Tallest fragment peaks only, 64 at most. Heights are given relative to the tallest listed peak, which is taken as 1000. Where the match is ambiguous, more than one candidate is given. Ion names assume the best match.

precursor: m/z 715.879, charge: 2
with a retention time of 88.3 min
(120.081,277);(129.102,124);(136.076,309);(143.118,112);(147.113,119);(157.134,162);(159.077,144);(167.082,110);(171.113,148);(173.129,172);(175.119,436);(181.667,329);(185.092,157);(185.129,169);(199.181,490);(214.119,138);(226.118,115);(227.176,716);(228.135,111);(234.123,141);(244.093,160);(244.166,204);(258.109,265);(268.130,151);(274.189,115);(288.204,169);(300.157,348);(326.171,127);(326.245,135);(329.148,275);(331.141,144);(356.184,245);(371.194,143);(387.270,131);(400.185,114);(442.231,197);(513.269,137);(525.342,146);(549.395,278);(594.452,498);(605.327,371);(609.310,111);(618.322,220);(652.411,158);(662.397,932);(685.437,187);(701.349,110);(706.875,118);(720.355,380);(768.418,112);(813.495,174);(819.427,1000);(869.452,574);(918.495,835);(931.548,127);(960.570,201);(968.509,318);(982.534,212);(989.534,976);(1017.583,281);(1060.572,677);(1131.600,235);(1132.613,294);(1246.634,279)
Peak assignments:
175.12,y1
605.33,y5
720.36,y6
819.43,y7
918.50,y8
989.53,y9
1060.57,y10
1131.60,y11
1246.63,y12
185.13,b2
300.16,b3
371.19,b4
442.23,b5
513.27,b6
157.13,a2
706.88,precursor-H2O++
214.12,internal-AAA
258.11,internal-ADA
329.15,internal-ADAA
1132.61,y11 isotope
Match: LADAAAVVDTLSER [99%]
Calculated monoisotopic mass: 1429.7413 Da
Share of listed intensity explained: 43%
Bonds covered: 9 of 13
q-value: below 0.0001
Neutral mass: 1429.743 Da
Order not fixed by the main ion series: L1-A2, T10-E13

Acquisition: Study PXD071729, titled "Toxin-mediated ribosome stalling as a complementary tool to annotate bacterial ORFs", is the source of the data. This sample is of Mycobacterium tuberculosis H37Rv origin. Digestion of the proteins employed trypsin. Acquisition instrument: Orbitrap Eclipse.